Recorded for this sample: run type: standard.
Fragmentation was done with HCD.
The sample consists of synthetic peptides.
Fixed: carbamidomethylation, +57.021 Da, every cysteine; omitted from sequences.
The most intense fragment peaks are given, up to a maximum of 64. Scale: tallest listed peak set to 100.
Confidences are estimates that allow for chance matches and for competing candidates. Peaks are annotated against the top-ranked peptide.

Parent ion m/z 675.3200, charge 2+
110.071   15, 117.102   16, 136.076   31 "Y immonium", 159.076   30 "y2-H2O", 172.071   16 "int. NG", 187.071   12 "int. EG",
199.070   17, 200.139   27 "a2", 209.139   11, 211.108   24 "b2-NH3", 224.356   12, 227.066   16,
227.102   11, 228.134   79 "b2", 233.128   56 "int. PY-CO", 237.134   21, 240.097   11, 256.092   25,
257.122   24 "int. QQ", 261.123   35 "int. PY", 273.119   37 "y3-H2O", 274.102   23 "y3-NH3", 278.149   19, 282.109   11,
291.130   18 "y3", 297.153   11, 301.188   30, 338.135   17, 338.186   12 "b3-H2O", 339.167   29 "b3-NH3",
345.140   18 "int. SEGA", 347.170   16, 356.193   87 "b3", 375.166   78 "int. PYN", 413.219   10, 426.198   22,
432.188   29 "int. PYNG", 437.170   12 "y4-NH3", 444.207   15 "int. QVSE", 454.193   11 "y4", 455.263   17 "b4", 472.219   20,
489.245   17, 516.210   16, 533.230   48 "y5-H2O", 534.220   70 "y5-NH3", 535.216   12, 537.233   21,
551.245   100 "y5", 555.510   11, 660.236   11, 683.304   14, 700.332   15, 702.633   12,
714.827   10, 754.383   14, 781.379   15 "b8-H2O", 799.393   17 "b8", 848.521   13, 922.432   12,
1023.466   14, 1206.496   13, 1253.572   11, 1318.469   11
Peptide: VQQVSEGAPYNGT 0.99
Modifications: none; Precursor mass error: -0.3 ppm; Explained intensity: 64%; Bonds covered: 6 of 12; Precursor neutral mass: 1348.625 Da